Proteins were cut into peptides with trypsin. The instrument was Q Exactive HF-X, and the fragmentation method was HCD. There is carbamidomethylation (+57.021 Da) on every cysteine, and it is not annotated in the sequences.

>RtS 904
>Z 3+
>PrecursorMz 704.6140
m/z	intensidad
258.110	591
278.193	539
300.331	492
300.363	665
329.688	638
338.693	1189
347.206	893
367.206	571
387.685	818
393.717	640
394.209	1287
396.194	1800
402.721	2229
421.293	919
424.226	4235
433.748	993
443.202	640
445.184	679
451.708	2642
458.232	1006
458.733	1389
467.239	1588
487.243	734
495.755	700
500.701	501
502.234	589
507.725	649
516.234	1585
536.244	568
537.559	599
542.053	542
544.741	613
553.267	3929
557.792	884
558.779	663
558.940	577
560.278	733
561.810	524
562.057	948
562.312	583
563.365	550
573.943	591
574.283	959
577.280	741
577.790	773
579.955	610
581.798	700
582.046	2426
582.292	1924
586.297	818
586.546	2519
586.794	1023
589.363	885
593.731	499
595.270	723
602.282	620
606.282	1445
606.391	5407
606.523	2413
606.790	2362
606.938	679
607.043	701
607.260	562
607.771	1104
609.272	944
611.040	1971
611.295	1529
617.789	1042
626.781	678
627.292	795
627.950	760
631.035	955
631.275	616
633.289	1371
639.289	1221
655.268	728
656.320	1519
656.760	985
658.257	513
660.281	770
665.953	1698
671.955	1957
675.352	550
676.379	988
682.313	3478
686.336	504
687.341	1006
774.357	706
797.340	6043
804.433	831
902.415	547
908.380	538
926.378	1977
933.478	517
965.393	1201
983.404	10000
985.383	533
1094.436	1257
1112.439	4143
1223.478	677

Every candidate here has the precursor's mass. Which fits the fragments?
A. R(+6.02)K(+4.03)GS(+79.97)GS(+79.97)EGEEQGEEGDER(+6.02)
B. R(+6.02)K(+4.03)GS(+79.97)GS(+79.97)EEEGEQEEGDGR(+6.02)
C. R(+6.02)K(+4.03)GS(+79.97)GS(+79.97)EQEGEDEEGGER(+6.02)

Best fit: C

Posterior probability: 99%
Peak labels: [(367.206, "y3"), (387.685, "b7-H3PO4^2"), (421.293, "b4-H3PO4"), (424.226, "y4"), (451.708, "b8-H3PO4^2"), (500.701, "b8^2"), (502.234, "b4-NH3"), (516.234, "b9-H3PO4^2"), (536.244, "y5-NH3"), (544.741, "b10-H3PO4^2"), (553.267, "y5"), (593.731, "b10^2"), (609.272, "b11-H3PO4^2"), (658.257, "b11^2"), (671.955, "precursor-H3PO4^3"), (682.313, "y6"), (774.357, "b7-H3PO4"), (797.340, "y7"), (902.415, "b8-H3PO4"), (908.380, "y8-H2O"), (926.378, "y8"), (965.393, "y9-H2O"), (983.404, "y9"), (1094.436, "y10-H2O"), (1112.439, "y10"), (1223.478, "y11-NH3")]